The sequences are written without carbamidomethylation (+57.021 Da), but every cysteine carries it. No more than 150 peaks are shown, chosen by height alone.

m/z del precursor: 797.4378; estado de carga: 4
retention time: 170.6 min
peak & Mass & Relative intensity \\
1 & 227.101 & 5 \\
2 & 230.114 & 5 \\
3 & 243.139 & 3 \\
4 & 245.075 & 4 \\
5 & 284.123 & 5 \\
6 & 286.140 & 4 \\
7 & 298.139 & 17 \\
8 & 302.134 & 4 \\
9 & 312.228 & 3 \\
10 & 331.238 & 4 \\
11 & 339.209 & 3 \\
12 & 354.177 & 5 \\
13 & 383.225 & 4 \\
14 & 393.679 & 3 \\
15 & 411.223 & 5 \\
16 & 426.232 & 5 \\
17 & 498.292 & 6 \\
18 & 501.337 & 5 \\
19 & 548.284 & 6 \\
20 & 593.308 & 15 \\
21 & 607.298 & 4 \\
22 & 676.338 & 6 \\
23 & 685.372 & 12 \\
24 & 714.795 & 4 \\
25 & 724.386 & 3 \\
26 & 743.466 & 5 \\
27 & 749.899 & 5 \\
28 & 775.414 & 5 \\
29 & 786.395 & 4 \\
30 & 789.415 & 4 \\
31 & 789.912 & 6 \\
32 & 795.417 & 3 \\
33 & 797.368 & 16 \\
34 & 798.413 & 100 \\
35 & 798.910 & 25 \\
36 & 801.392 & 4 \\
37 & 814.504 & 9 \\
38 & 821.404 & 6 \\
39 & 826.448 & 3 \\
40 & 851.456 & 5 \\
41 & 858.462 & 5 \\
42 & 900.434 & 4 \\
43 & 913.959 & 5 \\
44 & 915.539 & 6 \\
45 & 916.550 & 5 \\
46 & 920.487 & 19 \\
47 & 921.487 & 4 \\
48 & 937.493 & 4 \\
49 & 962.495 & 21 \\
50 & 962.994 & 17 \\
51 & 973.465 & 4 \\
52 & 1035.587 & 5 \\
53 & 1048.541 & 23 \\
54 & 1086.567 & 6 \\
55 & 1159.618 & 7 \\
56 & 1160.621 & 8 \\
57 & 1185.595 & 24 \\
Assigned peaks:
331.238 → y3
501.337 → y5
743.466 → y7
814.504 → y8
915.539 → y9
1159.618 → y11
312.228 → b3
498.292 → b5
851.456 → b8
1035.587 → b10
916.550 → y9 iso1
1160.621 → y11 iso1
Peptide candidates: {"LVVADPQQLAYVTQTTLSVDETAEIVAALK": "very likely, 90%"}
Modifications: none
Chemical formula: C142H236N34O48
Theoretical neutral mass: 3185.7071 Da
Error: +4.7 ppm
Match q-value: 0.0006
Source protein: 4-hydroxy-3-methylbut-2-enyl diphosphate reductase (ispH, Q1LJD5)
Measured neutral mass: 3185.722 Da

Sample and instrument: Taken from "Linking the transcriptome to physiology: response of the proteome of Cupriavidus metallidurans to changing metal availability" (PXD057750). The sample was sourced from Cupriavidus metallidurans CH34. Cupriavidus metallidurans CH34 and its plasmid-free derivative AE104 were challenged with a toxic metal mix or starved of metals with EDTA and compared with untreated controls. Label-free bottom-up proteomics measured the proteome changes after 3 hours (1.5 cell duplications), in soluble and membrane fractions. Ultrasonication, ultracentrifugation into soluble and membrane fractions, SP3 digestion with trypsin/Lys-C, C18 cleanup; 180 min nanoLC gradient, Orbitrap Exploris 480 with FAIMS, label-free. Recorded for this sample: medium: Tris-buffered mineral salt medium with sodium gluconate. Proteins were cut into peptides with trypsin. Fragment spectra were generated by HCD and measured on Orbitrap Exploris 480.